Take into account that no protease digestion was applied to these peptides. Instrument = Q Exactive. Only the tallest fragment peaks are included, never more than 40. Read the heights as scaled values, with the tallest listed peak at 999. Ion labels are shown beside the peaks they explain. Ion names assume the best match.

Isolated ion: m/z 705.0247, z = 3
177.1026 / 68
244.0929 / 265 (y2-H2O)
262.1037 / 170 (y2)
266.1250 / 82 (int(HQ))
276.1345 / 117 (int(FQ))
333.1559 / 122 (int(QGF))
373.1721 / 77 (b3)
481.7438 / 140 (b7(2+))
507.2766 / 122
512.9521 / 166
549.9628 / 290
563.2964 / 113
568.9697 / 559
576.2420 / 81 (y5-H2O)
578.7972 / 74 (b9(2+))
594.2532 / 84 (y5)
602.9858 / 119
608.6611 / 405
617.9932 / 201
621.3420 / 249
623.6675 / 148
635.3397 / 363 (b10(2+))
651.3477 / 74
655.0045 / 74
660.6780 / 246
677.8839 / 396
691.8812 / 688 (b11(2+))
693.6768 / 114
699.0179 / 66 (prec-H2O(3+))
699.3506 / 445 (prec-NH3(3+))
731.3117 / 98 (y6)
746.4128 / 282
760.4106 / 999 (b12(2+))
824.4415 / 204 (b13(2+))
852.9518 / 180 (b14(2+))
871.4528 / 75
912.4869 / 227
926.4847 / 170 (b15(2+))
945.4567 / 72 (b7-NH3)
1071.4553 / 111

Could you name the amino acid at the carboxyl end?
Aspartate, symbol D.

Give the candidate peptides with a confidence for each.
1. KEDRRYNPPIIHQGFQD (0.99)

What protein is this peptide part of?
C-C motif chemokine 6 (Ccl6, P27784, Mus musculus), residues 29 to 45.

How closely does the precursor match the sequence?
Calculated m/z 705.0240 implies an error of +1.0 ppm.

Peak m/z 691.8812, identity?
Identity of m/z 691.8812: b11(2+) - the first 11 residues (KEDRRYNPPII), charge 2+.